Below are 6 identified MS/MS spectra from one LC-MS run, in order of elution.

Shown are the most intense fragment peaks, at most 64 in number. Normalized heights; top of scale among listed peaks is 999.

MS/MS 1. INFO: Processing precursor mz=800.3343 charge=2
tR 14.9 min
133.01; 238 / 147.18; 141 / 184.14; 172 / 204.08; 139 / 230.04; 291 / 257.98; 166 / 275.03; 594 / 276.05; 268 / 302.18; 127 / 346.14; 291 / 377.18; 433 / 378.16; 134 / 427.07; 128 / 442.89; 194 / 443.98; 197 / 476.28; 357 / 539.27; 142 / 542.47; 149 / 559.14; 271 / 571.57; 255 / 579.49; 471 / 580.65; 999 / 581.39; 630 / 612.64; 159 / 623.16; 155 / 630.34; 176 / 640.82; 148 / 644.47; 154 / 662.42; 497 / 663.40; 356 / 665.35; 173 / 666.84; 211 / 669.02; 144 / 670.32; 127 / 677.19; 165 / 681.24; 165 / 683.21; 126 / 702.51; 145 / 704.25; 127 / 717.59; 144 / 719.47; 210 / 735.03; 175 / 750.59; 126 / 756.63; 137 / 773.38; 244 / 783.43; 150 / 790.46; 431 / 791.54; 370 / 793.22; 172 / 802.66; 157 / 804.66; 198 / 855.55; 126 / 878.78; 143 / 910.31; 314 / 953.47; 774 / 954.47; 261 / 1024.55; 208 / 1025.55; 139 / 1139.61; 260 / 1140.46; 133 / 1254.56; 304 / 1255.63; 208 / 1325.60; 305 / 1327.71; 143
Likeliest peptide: C[+57.0215]NADDAYQGEVTEK 0.99
Organism: Homo sapiens; Residues whose order the peaks leave open: C1-N2, G9-E10, T12-E13
Marked peaks: 953.47 is y8 | 275.03 is b2 | 662.42 is y6 | 377.18 is y3 | 790.46 is y7 | 476.28 is y4 | 1325.60 is y12 | 1254.56 is y11 | 346.14 is b3 | 559.14 is b5-NH3 | 954.47 is y8 iso1 | 1139.61 is y10 | 773.38 is y7-NH3 | 133.01 is a1 | 1024.55 is y9 | 1255.63 is y11 iso1 | 793.22 is b7-NH3 | 257.98 is b2-NH3 | 147.18 is y1 | 1025.55 is y9 iso1 | 378.16 is y3 iso1 | 1140.46 is y10 iso1

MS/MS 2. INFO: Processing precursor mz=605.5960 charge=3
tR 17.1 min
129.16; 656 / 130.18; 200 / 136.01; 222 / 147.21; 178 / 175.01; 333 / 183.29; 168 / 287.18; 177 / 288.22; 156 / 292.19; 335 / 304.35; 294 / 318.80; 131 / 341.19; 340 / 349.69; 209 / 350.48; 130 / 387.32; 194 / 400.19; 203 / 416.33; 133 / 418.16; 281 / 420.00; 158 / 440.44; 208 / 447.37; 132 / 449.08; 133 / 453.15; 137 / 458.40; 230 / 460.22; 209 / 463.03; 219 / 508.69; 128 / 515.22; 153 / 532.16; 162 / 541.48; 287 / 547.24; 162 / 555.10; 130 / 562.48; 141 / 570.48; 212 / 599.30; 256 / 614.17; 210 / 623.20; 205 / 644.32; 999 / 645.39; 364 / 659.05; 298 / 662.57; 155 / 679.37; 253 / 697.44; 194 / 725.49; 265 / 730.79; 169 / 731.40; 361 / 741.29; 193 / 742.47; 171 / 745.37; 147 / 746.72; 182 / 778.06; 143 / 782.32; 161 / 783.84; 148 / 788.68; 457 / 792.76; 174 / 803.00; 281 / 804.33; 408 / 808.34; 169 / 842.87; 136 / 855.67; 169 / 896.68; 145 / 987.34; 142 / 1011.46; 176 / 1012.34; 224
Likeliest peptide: AGDRDPLGNDC[+57.0215]PEQDR 0.99
Organism: Homo sapiens; Residues whose order the peaks leave open: A1-G2, D3-R4, P6-L7, Q14-D15
Marked peaks: 644.32 is y5 | 129.16 is b2 | 804.33 is y6 | 645.39 is y5 iso1 | 175.01 is y1 | 418.16 is y3 | 725.49 is b7 | 400.19 is b4 | 1011.46 is b10 | 547.24 is y4 | 782.32 is b8 | 515.22 is b5 | 449.08 is b9++

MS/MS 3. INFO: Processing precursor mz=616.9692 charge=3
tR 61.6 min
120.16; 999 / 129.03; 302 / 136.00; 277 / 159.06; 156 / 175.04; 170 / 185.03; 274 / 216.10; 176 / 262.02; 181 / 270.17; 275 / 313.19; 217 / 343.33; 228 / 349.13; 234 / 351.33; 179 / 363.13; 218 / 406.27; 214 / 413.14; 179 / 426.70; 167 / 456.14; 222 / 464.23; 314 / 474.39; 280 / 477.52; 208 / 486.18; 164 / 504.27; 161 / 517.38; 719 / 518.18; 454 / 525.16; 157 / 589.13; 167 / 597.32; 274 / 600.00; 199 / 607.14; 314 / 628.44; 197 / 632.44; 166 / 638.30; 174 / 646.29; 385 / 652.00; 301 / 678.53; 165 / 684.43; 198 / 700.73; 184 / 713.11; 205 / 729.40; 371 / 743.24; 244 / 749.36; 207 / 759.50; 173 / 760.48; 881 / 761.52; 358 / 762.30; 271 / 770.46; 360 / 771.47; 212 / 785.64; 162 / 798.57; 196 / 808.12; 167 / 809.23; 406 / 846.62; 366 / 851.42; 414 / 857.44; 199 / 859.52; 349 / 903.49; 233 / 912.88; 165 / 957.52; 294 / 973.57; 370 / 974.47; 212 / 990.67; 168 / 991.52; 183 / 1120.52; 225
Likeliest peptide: INNNC[+57.0215]IFNVNEPATTK 0.99
Organism: Homo sapiens; Residues whose order the peaks leave open: I1-N4, C5-I6, P12-A13, T14-K16
Marked peaks: 120.16 is immonium F | 760.48 is y7 | 517.38 is y5 | 646.29 is y6 | 729.40 is b6 | 973.57 is y9 | 761.52 is y7 iso1 | 859.52 is y8 | 349.13 is y3 | 1120.52 is y10 | 456.14 is b4 | 974.47 is y9 iso1 | 628.44 is y6-H2O

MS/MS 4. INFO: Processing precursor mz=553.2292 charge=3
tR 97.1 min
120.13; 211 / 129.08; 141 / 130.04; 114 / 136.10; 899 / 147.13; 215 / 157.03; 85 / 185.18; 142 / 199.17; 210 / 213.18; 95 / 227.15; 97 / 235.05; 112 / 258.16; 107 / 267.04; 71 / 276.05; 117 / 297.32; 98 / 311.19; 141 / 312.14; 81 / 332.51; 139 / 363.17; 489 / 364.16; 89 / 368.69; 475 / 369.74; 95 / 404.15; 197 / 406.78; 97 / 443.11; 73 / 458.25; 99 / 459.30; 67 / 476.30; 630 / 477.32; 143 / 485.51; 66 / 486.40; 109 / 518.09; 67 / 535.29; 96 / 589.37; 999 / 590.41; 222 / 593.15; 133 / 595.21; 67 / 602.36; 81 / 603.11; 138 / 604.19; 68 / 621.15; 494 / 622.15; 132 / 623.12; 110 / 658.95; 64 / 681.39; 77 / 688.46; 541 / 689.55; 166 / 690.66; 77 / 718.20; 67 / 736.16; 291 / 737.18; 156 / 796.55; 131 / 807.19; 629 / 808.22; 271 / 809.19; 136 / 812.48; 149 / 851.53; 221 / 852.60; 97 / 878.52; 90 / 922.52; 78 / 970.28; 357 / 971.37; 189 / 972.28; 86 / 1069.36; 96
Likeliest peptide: EGAMC[+57.0215]EEDFIEEAK 0.90
Organism: Homo sapiens; Residues whose order the peaks leave open: E1-A3, M4-E7, E11-A13
Marked peaks: 589.37 is y5 | 476.30 is y4 | 807.19 is b7 | 368.69 is y6++ | 808.22 is b7 iso1 | 590.41 is y5 iso1 | 851.53 is y7 | 147.13 is y1 | 120.13 is immonium F | 404.15 is b7++ | 477.32 is y4 iso1 | 129.08 is y1-H2O | 258.16 is b3 | 458.25 is y4-H2O | 852.60 is y7 iso1 | 1069.36 is b9 | 535.29 is b9++ | 922.52 is b8

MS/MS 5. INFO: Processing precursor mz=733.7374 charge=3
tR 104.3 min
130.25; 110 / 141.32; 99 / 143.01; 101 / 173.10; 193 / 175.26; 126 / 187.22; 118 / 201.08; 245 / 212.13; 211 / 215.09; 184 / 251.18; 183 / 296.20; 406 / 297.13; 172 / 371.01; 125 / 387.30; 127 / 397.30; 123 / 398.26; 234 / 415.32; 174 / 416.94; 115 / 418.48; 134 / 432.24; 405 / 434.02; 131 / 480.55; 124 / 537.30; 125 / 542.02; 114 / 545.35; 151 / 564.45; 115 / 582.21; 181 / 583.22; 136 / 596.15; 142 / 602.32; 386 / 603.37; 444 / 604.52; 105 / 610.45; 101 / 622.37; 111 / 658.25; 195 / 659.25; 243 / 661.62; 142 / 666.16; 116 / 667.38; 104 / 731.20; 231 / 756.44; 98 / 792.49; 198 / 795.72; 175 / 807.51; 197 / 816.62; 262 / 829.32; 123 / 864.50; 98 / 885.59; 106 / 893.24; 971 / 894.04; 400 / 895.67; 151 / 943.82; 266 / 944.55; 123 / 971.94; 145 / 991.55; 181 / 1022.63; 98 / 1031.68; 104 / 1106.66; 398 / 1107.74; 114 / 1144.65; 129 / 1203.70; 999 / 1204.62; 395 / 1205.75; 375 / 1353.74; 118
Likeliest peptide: VTLTPGGLEQPPTLHILPC[+57.0215]R 0.99
Organism: Homo sapiens; Residues whose order the peaks leave open: V1-T2, P5-L8, E9-Q10, T13-I16, P18-C19
Marked peaks: 1203.70 is y10 | 893.24 is y16++ | 296.20 is b3-H2O | 432.24 is y3 | 1106.66 is y9 | 1204.62 is y10 iso1 | 602.32 is y10++ | 943.82 is y17++ | 201.08 is b2 | 398.26 is y6++ or b4-NH3 | 731.20 is y12++ | 173.10 is a2 | 415.32 is b4 | 545.35 is y4 | 596.15 is b12++ | 387.30 is a4 | 175.26 is y1 | 397.30 is b4-H2O | 1107.74 is y9 iso1

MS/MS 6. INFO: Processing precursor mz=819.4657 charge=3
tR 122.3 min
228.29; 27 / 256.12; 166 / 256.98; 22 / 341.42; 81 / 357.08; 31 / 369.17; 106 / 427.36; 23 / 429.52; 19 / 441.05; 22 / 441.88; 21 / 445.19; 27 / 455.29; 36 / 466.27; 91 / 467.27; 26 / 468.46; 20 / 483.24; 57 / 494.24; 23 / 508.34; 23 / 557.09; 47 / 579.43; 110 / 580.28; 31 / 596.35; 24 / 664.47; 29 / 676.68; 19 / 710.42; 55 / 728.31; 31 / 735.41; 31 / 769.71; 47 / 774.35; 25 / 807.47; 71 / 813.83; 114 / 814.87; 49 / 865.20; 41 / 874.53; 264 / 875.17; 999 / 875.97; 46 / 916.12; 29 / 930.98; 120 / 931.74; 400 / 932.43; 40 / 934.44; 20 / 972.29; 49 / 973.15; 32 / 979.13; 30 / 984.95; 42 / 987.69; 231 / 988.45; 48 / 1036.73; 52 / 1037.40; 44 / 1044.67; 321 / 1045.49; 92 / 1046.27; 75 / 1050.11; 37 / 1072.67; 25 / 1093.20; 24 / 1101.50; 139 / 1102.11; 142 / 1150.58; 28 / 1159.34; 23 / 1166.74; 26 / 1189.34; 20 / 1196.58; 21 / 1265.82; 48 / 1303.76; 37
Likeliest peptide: AAILNLLPITSYPRPQVTWFR 0.90
Organism: Homo sapiens; Residues whose order the peaks leave open: A1-I3, P8-Q16, V17-T18, W19-R21
Marked peaks: 875.17 is b16++ | 1044.67 is y17++ | 874.53 is y14++ | 987.69 is y16++ | 256.12 is b3 | 1101.50 is y18++ | 930.98 is y15++ | 813.83 is precursor-H2O+++ | 579.43 is b6-NH3 | 369.17 is b4 | 466.27 is b5-NH3 | 483.24 is b5 | 580.28 is b6-NH3 iso1 | 596.35 is b6 | 508.34 is y3

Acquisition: The sample was taken from Homo sapiens. enzyme=trypsin. Recorded with HCD fragmentation (instrument: Orbitrap Eclipse). Expect fragment mass errors of up to 0.5 m/z.